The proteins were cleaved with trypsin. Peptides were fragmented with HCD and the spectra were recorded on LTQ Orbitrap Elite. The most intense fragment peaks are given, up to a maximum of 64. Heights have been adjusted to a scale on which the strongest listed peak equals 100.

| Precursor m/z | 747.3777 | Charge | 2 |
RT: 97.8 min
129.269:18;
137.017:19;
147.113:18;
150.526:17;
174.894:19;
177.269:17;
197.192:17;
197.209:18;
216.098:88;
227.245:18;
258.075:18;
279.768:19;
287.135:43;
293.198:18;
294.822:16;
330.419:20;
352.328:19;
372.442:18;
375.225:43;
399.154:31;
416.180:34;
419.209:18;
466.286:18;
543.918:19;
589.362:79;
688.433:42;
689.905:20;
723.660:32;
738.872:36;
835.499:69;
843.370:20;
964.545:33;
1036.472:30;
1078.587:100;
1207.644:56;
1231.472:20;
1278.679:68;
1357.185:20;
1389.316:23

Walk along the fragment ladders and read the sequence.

For precursor m/z 747.3777 and charge 2+: neutral mass 1492.741 Da.

y ladder from the C-terminus, baseline water + proton = 19.018:
y1 147.113: +128.095 = K
y? 375.225: +228.112 = a gap (could be D + L/I, or E + V, or M + P, in either order)
y? 589.362: +214.137 = a gap (could be L/I + T, in either order)
y? 688.433: +99.071 = V
y? 835.499: +147.066 = F
y? 964.545: +129.046 = E
y? 1078.587: +114.042 = N
y? 1207.644: +129.057 = E
y? 1278.679: +71.035 = A
From the final y ion to the whole peptide (MH+): 215.07 = residues not identified by this step

b fragments, read from the N-terminus, starting with one proton (1.007):
b2 216.098: +215.091 = a gap (could be N + T, or Q + S, in either order)
b3 287.135: +71.037 = A
b4 416.180: +129.045 = E

These singly charged ions give only part of the sequence: <gap 215.091>AENEFV<gap 214.137><gap 228.112>K.

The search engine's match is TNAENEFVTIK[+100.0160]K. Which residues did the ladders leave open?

TN weighs 215.091, for the gap of 215.091.
TI weighs 214.132, for the gap of 214.137.
K[+100.0160] weighs 228.111, for the gap of 228.112.
Whole peptide: calculated 1492.741 Da, measured 1492.741.

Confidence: 85%
Other candidates: TNAENEFVTIKK[+100.0160] [15%]
Fragment ions for the first candidate: 147.11 (y1); 216.10 (b2); 287.14 (b3); 375.23 (y2); 399.15 (b4-NH3); 416.18 (b4); 589.36 (y4); 688.43 (y5); 738.87 (p-NH3(2+)); 835.50 (y6); 964.55 (y7); 1078.59 (y8); 1207.64 (y9); 1278.68 (y10)